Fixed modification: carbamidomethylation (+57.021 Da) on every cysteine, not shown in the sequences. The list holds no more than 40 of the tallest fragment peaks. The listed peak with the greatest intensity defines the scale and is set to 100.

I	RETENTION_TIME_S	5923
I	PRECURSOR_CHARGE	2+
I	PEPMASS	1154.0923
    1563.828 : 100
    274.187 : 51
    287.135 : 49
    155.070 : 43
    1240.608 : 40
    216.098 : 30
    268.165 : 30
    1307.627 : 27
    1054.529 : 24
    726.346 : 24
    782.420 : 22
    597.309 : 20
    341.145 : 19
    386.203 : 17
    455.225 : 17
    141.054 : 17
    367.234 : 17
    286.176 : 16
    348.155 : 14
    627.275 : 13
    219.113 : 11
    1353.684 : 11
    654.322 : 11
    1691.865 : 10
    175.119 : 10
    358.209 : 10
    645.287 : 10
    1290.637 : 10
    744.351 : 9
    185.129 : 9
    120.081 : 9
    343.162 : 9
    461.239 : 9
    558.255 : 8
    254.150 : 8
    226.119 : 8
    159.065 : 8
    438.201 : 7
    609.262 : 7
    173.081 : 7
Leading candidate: SQAVGDSVPLIWSQLEHADVR - almost certain
PTMs: none; Formula: C101H159N29O33; Theoretical neutral mass: 2306.1655 Da; Bond coverage: 13 of 20; Protein match: Golgi-associated RAB2 interactor protein 5B (GARIN5B, Q8N5Q1); Taxon: Homo sapiens; Measured neutral mass: 2306.170 Da; Order taken from the database: S1-Q2, G5-D6, P9-L10, S13-L15, H17-D19
Labelled peaks:
| m/z | ion |
|---|---|
| 175.12 | y1+ |
| 216.10 | b2+ |
| 274.19 | y2+ |
| 287.14 | b3+ |
| 343.16 | int(AVGD) |
| 358.21 | a4+ |
| 386.20 | b4+ |
| 558.26 | b6+ |
| 597.31 | y5+ |
| 627.28 | b7-H2O+ |
| 645.29 | b7+ |
| 726.35 | y6+ |
| 744.35 | b8+ |
| 782.42 | y13++ |
| 1054.53 | y9+ |
| 1240.61 | y10+ |
| 1353.68 | y11+ |
| 1563.83 | y13+ |

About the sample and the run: The biological material was derived from Homo sapiens. Sample details: material: ejaculated spermatozoa. Enzyme: trypsin. Note that fragmentation was by HCD.